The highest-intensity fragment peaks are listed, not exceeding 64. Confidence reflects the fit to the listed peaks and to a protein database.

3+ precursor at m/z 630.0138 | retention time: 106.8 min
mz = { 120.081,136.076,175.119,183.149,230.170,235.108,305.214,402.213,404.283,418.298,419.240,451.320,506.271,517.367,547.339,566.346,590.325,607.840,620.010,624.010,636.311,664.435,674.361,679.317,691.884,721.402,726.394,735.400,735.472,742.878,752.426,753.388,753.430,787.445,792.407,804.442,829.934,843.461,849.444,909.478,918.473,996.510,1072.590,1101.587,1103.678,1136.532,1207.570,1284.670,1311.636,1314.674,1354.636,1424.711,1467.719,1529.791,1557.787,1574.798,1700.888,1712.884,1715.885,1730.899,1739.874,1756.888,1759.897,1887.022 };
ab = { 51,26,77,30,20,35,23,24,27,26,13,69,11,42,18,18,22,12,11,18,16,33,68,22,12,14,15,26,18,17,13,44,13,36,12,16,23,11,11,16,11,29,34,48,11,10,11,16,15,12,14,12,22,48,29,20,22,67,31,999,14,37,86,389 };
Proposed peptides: {"[+304.2071]-VLFASQEIPASPFR plus a sodium ion in place of a proton (+21.982 Da), site not determined": 0.90}
From protein: Filamin-B (Flnb, Q80X90); Location: 823-836; Measured neutral mass: 1887.020 Da
Peak annotations: y1 = 175.119; y6 = 674.361; imm(F) = 120.081; b7 = 1101.587; b2 = 517.367; y7 = 787.445; b3 = 664.435; b1 = 404.283; y3-NH3 = 402.213; whole tag = 305.214; y13-NH3 = 1467.719; b4 = 735.472; p-H2O^3 = 624.010; y13^2 = 742.878; y12-NH3 = 1354.636; y3 = 419.240; y11-NH3 = 1207.570; y4 = 506.271; y10-NH3 = 1136.532

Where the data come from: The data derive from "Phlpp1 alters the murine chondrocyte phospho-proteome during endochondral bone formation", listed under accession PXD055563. The sample material stems from Mus musculus. Cell lysis in SDS/TEAB, S-trap trypsin digestion, TMTpro labelling, basic pH fractionation into 12 concatenated fractions; part analysed as total proteome, rest Fe-NTA phosphopeptide enriched; nanoLC C18 120 min gradient, Orbitrap Eclipse DDA. Conditions of this sample: material: chondrocytes; extract: total protein (unenriched); fraction: 05. The peptides come from proteins digested with trypsin.